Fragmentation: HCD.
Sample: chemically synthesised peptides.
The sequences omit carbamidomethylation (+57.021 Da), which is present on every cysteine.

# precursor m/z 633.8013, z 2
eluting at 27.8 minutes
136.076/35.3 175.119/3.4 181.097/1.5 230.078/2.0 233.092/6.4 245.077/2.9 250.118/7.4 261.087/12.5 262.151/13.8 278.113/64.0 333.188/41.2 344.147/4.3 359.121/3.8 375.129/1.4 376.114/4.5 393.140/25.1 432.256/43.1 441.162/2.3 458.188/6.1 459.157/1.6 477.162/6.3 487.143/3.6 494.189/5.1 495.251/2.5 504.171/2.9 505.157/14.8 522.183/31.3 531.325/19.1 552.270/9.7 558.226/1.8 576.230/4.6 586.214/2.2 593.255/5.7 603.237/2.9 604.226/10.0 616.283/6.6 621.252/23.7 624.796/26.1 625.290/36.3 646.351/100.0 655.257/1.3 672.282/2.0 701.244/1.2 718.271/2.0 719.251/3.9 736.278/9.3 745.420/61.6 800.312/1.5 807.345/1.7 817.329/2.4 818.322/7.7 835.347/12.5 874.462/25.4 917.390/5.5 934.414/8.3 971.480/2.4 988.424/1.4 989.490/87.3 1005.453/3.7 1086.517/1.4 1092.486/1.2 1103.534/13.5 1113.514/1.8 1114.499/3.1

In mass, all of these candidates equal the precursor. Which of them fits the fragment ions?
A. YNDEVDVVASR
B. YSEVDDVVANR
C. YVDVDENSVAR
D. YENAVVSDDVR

Choose A, YNDEVDVVASR.

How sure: 99%
Interpreted peaks:
- y1, 175.119
- y2, 262.151
- y3, 333.188
- y4, 432.256
- y5, 531.325
- y6, 646.351
- y7, 745.420
- y8, 874.462
- y9, 989.490
- y9++, 495.251
- y10, 1103.534
- y10++, 552.270
- b2, 278.113
- b3, 393.140
- b4, 522.183
- b5, 621.252
- b6, 736.278
- b7, 835.347
- b8, 934.414
- b9, 1005.453
- b10, 1092.486
- y9-H2O, 971.480
- b2-NH3, 261.087
- b3-H2O, 375.129
- b3-NH3, 376.114
- b4-H2O, 504.171
- b4-NH3, 505.157
- b5-H2O, 603.237
- b5-NH3, 604.226
- b6-H2O, 718.271
- b6-NH3, 719.251
- b7-H2O, 817.329
- b7-NH3, 818.322
- b8-NH3, 917.390
- b9-NH3, 988.424
- a2, 250.118
- a4, 494.189
- a5, 593.255
- p-H2O++, 624.796
- p-NH3++, 625.290
- int(ND), 230.078
- int(DE), 245.077
- int(DEV), 344.147
- int(NDE), 359.121
- int(NDEV), 458.188
- Y immonium, 136.076